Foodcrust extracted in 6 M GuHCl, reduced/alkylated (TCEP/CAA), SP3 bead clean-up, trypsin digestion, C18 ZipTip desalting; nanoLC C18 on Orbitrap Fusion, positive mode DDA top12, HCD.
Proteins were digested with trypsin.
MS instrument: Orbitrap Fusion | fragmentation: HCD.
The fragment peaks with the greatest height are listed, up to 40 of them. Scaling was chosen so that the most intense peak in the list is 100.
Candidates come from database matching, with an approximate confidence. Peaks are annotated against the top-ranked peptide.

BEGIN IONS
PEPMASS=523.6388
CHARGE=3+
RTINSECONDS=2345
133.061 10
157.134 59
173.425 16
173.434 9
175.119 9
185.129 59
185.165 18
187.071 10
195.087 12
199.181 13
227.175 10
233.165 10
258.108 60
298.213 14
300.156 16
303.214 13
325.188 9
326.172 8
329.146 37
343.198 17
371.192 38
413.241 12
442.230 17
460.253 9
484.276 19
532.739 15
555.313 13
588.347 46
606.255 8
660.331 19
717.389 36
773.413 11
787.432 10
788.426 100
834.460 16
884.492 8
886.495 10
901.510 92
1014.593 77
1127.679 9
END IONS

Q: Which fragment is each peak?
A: 303.214 y_2 +RK, 588.347 y_5 +GVE, 717.389 y_6 +E, 788.426 y_7 +A, 901.510 y_8 +L, 1014.593 y_9 +L, 1127.679 y_10 +I, 185.129 b_2 +LA, 371.192 b_4 +AD, 442.230 b_5 +A, 555.313 b_6 +I, 157.134 a_2, 343.198 a_4, 187.071 internal AD, 199.181 internal IL-CO, 227.175 internal IL, 258.108 internal AAD, 298.213 internal AIL, 300.156 internal DAI, 329.146 internal AADA, 413.241 internal DAIL

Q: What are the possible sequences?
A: {"LAADAILLAEGVERK": 0.99}

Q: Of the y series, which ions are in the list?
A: y2, y5, y6, y7, y8, y9 and y10.